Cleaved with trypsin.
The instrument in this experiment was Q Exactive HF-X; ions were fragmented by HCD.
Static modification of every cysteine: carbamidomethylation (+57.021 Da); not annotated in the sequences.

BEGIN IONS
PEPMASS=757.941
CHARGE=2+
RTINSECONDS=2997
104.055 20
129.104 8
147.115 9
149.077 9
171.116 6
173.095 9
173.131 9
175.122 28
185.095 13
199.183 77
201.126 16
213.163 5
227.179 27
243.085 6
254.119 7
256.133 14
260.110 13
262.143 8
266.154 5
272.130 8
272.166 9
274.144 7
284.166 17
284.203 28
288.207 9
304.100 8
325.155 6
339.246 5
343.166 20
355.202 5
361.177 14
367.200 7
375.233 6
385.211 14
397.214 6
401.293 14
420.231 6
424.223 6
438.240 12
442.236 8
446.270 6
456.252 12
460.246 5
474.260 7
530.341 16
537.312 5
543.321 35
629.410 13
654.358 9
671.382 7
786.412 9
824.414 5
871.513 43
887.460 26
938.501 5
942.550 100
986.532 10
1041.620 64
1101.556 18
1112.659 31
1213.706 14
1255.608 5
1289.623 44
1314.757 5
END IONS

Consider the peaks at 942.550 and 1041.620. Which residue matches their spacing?
The residue matching the gap of 99.070 is valine (V), residue mass 99.068.

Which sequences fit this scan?
1. LSTTAVANQVELIR (prob. 0.99)

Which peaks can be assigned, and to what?
y1 at 175.122 | y2 at 288.207 | y3 at 401.293 | y4 at 530.341 | y5 at 629.410 | y7 at 871.513 | y8 at 942.550 | y9 at 1041.620 | y10 at 1112.659 | y11 at 1213.706 | y12 at 1314.757 | b2 at 201.126 | b5 at 474.260 | b3-H2O at 284.166 | b4-H2O at 385.211 | b5-H2O at 456.252 | a2 at 173.131 | internal TTA-H2O at 256.133 | internal TAV at 272.166 | internal TTA at 274.144 | internal STTA at 361.177
Probably mixed in: IIGMDVTDQPALDK (2+), giving y1 at 147.115 | b2 at 227.179 | y2 at 262.143 | b3 at 284.203 | y4 at 446.270 | y5 at 543.321 | y6 at 671.382 | y7 at 786.412 | y8 at 887.460 | y9 at 986.532 | y10 at 1101.556 | y12 at 1289.623